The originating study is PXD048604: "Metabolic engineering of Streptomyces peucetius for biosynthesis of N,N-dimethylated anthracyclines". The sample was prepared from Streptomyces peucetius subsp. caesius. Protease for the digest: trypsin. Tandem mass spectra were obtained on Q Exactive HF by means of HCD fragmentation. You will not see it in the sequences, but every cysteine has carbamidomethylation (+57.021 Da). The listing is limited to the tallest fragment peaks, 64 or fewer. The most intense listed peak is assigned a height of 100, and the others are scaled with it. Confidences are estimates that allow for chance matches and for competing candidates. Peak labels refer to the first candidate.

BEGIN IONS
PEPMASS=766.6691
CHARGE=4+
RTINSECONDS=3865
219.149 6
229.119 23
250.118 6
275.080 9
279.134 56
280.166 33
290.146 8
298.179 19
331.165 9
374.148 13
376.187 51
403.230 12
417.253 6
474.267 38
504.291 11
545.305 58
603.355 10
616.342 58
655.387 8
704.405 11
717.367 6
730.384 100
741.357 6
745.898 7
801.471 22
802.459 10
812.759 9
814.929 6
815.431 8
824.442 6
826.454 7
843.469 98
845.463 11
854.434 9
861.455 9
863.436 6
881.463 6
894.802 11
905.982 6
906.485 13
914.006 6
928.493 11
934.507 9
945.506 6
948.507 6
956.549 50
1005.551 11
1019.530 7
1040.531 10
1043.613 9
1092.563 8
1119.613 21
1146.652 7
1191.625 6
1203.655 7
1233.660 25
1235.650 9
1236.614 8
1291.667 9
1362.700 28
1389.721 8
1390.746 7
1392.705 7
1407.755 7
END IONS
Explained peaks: 290.146 -> y2+ +DR; 403.230 -> y3+ +L; 474.267 -> y4+ +A; 545.305 -> y5+ +A; 616.342 -> y6+ +A; 730.384 -> y7+ +N; 843.469 -> y8+ +L; 956.549 -> y9+ +L; 1119.613 -> y10+ +Y; 1233.660 -> y11+ +N; 1362.700 -> y12+ +E; 745.898 -> y13++ +K; 861.455 -> y22+++; 229.119 -> LD internal; 504.291 -> FSLR internal; 717.367 -> PGFTWK internal
Sequence: IAPTVFSLRPGFTWKENYLLNAAALDR
How sure: 0.70
Also possible: IAPTVFSIRPGFTWKENYLLNAAALDR (0.25)
The I/L forms fit the peaks equally well.